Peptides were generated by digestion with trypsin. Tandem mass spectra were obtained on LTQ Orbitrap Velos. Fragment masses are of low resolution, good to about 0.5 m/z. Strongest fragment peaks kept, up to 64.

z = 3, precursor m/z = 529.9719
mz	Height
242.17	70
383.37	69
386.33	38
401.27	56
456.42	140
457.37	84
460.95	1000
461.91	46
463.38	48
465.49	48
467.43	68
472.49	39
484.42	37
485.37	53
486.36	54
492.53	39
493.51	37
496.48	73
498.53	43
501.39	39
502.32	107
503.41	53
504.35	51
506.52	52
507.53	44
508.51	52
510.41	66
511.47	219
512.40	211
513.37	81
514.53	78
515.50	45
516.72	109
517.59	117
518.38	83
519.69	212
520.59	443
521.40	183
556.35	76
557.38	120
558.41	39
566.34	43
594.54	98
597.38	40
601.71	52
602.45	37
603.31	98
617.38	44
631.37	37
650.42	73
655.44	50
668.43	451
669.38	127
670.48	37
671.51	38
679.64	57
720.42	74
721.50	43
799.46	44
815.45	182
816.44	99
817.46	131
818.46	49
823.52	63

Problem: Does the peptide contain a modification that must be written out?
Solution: The answer is no.

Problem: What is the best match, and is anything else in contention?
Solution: TEVAPVAPPAVVAPAAK [confident]

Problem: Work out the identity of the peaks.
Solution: y10²⁺ (460.95), b7 (668.43), b7 M+1 (669.38), b12-H2O²⁺ (557.38), b11²⁺ (516.72), y13²⁺ (594.54), y6 (556.35), y9 (823.52), b4 (401.27), y7 (655.44), b6 (597.38), y4 (386.33)

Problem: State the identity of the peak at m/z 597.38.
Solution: You are looking at b6 at m/z 597.38, which corresponds to the first 6 residues (TEVAPV), charge 1+.